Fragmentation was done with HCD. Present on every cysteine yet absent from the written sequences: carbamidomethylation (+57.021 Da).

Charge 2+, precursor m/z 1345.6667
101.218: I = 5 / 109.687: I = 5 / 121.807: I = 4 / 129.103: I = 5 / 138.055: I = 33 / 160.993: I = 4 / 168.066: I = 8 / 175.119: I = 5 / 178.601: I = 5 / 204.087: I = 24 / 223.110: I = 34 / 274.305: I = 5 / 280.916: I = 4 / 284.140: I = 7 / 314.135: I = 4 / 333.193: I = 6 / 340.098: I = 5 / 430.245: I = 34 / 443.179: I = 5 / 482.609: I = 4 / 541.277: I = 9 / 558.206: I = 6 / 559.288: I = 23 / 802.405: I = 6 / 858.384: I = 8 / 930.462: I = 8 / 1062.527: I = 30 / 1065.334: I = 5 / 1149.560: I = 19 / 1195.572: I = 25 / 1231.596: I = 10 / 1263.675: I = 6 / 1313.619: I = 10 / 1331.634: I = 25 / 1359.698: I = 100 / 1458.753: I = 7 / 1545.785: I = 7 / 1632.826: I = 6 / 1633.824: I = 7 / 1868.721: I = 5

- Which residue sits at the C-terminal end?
  That is lysine (K).

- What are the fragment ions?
  y2 333.193
y3 430.245
y4 559.288
y6 802.405
y8 1062.527
y9 1149.560
y11 1359.698
y12 1458.753
y13 1545.785
y14 1632.826
y21(2+) 1195.572
b8 858.384
b13 1331.634
y1-H2O 129.103
y4-H2O 541.277
b13-H2O 1313.619
int. PW 284.140
int. PSE 314.135
int. PSEE 443.179
int. PSEED 558.206
y14 13C 1633.824

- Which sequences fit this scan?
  {"TKAPSEEDSLSSVPISPYKDEPWK": "99%"}

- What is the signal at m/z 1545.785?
  m/z 1545.785 is assigned as y13, that is, the last 13 residues (SVPISPYKDEPWK), charge 1+.

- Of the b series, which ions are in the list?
  b8 and b13.